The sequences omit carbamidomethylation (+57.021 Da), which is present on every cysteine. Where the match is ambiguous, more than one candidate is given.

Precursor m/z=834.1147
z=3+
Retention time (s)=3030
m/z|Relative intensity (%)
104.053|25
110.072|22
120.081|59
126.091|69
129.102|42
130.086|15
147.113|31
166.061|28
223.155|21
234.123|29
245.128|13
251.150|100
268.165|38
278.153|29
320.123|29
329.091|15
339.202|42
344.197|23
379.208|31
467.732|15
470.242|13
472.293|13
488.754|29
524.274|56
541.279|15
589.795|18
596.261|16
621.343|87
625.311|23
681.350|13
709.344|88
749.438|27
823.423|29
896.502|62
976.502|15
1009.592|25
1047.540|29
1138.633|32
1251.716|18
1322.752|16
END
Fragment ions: 147.11 (y1 +K), 278.15 (y2 +M), 621.34 (y5 +PFV), 749.44 (y6 +K), 896.50 (y7 +F), 1009.59 (y8 +L), 1138.63 (y9 +E), 1251.72 (y10 +L), 1322.75 (y11 +A), 251.15 (b2 +LH), 379.21 (b3 +Q), 596.26 (b5 +CG), 709.34 (b6 +L), 976.50 (b8 +PK[Acetyl]), 488.75 (b8²⁺), 1047.54 (b9 +A), 524.27 (b9²⁺), 589.80 (b10²⁺ +M), 625.31 (b11²⁺ +A), 129.10 (y1-H2O), 130.09 (y1-NH3), 223.16 (a2), 681.35 (a6), 245.13 (internal-PF), 268.17 (internal-PK[Acetyl]), 339.20 (internal-PK[Acetyl]A), 344.20 (internal-PFV), 470.24 (internal-PK[Acetyl]AM), 472.29 (internal-KPFV), 541.28 (internal-PK[Acetyl]AMA), 104.05 (imm(M)), 110.07 (imm(H)), 120.08 (imm(F)), 126.09 (imm(K(ac)-NH3))
Sequence: LHQCGLPK[Acetyl]AMALELFKPFVMK - firm, 99%
Theoretical neutral mass: 2499.3204 Da
Precursor error: +0.7 ppm
Share of listed intensity explained: 89%
Cleavages seen: 15 of 20
Protein's organism: Streptomyces coelicolor
Neutral mass: 2499.322 Da
Residues whose order the peaks leave open: L1-H2, C4-G5, P7-K8, P17-V19

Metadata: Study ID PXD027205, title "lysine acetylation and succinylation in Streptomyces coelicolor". The sample was sourced from Streptomyces coelicolor. Recorded for this sample: strain: M145; material: mycelium cells; medium: TSB with 50 mM glucose; time: log phase, 2 days. Proteins were cut into peptides with trypsin. Precursors were fragmented using HCD; instrument: Q Exactive HF-X.